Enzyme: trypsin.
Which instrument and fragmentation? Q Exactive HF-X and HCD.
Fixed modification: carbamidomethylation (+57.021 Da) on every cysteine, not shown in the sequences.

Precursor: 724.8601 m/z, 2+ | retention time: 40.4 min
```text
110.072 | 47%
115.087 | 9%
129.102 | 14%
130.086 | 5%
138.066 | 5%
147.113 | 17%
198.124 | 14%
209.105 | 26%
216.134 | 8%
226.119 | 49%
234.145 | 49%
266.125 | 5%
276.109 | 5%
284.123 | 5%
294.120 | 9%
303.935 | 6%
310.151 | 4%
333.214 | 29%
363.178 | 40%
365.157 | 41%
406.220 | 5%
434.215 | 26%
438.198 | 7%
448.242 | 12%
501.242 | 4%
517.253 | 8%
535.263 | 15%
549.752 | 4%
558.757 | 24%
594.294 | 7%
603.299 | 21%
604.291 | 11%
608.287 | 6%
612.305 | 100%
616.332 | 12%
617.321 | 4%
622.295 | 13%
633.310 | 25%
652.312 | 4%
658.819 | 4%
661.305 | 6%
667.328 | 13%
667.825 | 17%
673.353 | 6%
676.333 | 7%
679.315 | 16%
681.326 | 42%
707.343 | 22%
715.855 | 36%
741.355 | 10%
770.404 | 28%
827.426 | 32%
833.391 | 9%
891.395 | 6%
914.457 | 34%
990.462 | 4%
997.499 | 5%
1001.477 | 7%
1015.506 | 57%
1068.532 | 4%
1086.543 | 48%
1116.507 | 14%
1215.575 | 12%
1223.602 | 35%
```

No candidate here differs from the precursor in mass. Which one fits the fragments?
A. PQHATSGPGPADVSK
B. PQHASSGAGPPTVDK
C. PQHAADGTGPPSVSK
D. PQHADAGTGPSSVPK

Choice A, PQHATSGPGPADVSK.

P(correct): 99%
Peak labels:
| m/z | ion |
|---|---|
| 110.07 | H immonium |
| 129.10 | y_1-18 |
| 130.09 | y_1-17 |
| 147.11 | y_1 |
| 198.12 | a_2 |
| 209.11 | int HA |
| 216.13 | y_2-18 |
| 226.12 | b_2 |
| 234.15 | y_2 |
| 266.13 | int QH |
| 284.12 | int PAD |
| 310.15 | int HAT |
| 333.21 | y_3 |
| 363.18 | b_3 |
| 406.22 | a_4 |
| 434.22 | b_4 |
| 438.20 | int PGPAD |
| 448.24 | y_4 |
| 501.24 | b_11(2+) |
| 517.25 | b_5-18 |
| 535.26 | b_5 |
| 549.75 | b_12-18(2+) |
| 558.76 | b_12(2+) |
| 603.30 | y_13-18(2+) |
| 608.29 | b_13(2+) |
| 612.31 | y_13(2+) |
| 616.33 | y_6 |
| 622.30 | b_6 |
| 661.31 | b_7-18 |
| 667.33 | y_14-18(2+) |
| 667.83 | y_14-17(2+) |
| 673.35 | y_7 |
| 676.33 | y_14(2+) |
| 679.32 | b_7 |
| 715.86 | precursor-18(2+) |
| 770.40 | y_8 |
| 827.43 | y_9 |
| 833.39 | b_9 |
| 914.46 | y_10 |
| 997.50 | y_11-18 |
| 1001.48 | b_11 |
| 1015.51 | y_11 |
| 1068.53 | y_12-18 |
| 1086.54 | y_12 |
| 1116.51 | b_12 |
| 1215.58 | b_13 |
| 1223.60 | y_13 |